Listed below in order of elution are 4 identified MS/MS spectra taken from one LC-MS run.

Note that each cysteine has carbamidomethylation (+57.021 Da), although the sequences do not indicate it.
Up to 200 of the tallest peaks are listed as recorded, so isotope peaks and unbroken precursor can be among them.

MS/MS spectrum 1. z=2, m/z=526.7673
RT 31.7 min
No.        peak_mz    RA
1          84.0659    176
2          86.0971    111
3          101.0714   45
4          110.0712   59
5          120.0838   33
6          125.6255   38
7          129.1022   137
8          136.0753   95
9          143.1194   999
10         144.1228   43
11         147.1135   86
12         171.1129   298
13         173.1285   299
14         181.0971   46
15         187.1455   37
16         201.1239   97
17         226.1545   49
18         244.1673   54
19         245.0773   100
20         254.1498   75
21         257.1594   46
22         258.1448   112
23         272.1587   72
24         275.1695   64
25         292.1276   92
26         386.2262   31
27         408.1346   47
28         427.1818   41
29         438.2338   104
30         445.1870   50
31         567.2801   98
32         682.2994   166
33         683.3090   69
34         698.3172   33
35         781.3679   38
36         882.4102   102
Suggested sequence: AVTVDEYQK (99%)
Calculated monoisotopic mass: 1051.5186 Da; Share of listed intensity explained: 84%
Ion assignments: imm Q at 101.0714; y1-H2O+ at 129.1022; imm Y at 136.0753; a2+ at 143.1194; a2+ M+1 at 144.1228; y1+ at 147.1135; b2+ at 171.1129; internal-VT-CO at 173.1285; internal-VT at 201.1239; a3+ at 244.1673; internal-DE at 245.0773; b3-H2O+ at 254.1498; y2-H2O+ at 257.1594; y2-NH3+ at 258.1448; b3+ at 272.1587; y2+ at 275.1695; internal-YQ at 292.1276; internal-DEY at 408.1346; y3+ at 438.2338; internal-TVDE at 445.1870; y4+ at 567.2801; y5+ at 682.2994; y5+ M+1 at 683.3090; y6+ at 781.3679; y7+ at 882.4102

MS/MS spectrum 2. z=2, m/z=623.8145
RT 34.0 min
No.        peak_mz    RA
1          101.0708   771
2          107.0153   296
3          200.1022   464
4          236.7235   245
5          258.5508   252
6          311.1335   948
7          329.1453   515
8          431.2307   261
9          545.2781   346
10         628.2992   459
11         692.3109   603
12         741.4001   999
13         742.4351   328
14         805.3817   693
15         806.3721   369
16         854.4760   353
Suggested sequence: EAQIIM[Oxidation]NAGQR (90%)
Calculated monoisotopic mass: 1245.6136 Da; Share of listed intensity explained: 56%
Ion assignments: imm Q at 101.0708; b3-H2O+ at 311.1335; b3+ at 329.1453; y4+ at 431.2307; y5+ at 545.2781; y6+ at 692.3109; y7-CH4SO+ at 741.4001

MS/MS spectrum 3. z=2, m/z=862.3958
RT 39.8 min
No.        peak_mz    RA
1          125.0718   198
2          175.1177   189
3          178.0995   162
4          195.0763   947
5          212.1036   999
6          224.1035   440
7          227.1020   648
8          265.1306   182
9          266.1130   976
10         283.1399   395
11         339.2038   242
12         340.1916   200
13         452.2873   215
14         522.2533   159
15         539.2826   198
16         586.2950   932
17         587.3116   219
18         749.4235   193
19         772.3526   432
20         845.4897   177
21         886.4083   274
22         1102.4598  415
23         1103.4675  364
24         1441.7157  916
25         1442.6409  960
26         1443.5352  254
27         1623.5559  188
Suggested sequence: NPAPEISENGEPGQER (90%)
Calculated monoisotopic mass: 1722.7809 Da; Share of listed intensity explained: 59%
Ion assignments: y1+ at 175.1177; b2-NH3+ at 195.0763; b2+ at 212.1036; internal-PE at 227.1020; b3-H2O+ at 265.1306; b3-NH3+ at 266.1130; b3+ at 283.1399; y5+ at 586.2950; y7+ at 772.3526; y8+ at 886.4083; y10+ at 1102.4598; y10+ M+1 at 1103.4675

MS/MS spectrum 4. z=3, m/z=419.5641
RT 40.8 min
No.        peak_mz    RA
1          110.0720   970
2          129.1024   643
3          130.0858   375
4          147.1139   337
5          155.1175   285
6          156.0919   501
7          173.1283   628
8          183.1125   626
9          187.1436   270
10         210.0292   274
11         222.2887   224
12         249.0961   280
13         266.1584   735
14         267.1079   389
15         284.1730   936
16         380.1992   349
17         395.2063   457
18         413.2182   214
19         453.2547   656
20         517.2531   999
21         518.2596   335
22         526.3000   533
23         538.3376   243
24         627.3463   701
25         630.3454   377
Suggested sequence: M[Oxidation]RVNITLEHK (99%)
Calculated monoisotopic mass: 1255.6707 Da; Share of listed intensity explained: 59%
Ion assignments: imm H at 110.0720; y1-H2O+ at 129.1024; y1-NH3+ at 130.0858; y1+ at 147.1139; internal-EH at 267.1079; y2+ at 284.1730; y3-H2O+ at 395.2063; y3+ at 413.2182; b4+ at 517.2531; b4+ M+1 at 518.2596; y4+ at 526.3000; y5+ at 627.3463; b5+ at 630.3454

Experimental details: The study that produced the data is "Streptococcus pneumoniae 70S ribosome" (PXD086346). The sample was obtained from Streptococcus pneumoniae TIGR4. Sample details: strain: TIGR4; material: purified 70S ribosome; extract: in-gel trypsin digest, three gel slices. Digestion was done with trypsin. Spectrometer: Q Exactive HF.